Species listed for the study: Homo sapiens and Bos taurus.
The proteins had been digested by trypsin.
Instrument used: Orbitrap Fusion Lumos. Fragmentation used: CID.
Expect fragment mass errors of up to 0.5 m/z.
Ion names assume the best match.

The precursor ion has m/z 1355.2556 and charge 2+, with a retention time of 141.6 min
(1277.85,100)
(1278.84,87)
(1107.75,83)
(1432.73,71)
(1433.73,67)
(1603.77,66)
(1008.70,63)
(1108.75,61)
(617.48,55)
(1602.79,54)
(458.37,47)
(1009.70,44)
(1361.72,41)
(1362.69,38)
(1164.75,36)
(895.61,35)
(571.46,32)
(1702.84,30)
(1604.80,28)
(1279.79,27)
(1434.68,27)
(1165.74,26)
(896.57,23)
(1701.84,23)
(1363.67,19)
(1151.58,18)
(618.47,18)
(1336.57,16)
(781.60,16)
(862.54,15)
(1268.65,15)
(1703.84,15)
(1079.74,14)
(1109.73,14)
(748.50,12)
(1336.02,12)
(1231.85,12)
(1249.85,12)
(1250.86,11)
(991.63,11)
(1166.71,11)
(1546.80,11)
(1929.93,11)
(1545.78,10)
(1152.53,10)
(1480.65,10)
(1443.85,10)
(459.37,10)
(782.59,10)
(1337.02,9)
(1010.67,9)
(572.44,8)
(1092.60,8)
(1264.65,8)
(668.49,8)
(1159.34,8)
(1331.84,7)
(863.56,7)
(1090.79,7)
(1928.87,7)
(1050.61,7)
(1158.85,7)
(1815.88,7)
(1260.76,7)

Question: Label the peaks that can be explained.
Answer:
ion	m/z
b2	458.37
b2 isotope	459.37
b3	571.46
b3 isotope	572.44
y4	617.48
y4 isotope	618.47
b4	668.49
y5	748.50
b5	781.60
b5 isotope	782.59
y6	862.54
y6 isotope	863.56
b6	895.61
b6 isotope	896.57
b7-NH3 or y7	991.63
b7	1008.70
b7 isotope	1009.70
a8	1079.74
b8-NH3	1090.79
b8	1107.75
b8 isotope	1108.75
y8	1151.58
y8 isotope	1152.53
b9	1164.75
b9 isotope	1165.74
a10	1249.85
b10-NH3	1260.76
y9	1264.65
b10	1277.85
b10 isotope	1278.84
b11-NH3	1331.84
y10	1361.72
y10 isotope	1362.69
y11	1432.73
y11 isotope	1433.73
y12	1545.78
y12 isotope	1546.80
y13	1602.79
y13 isotope	1603.77
y14	1701.84

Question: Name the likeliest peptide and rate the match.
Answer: [+229.1629]-LDLPINIVGLAPLC[+57.0215]ENMPSGK[+229.1629]
ID confidence: 99%

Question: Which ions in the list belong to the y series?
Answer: y4, y5, y6, y8, y9, y10, y11, y12, y13 and y14.

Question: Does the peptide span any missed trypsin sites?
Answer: None.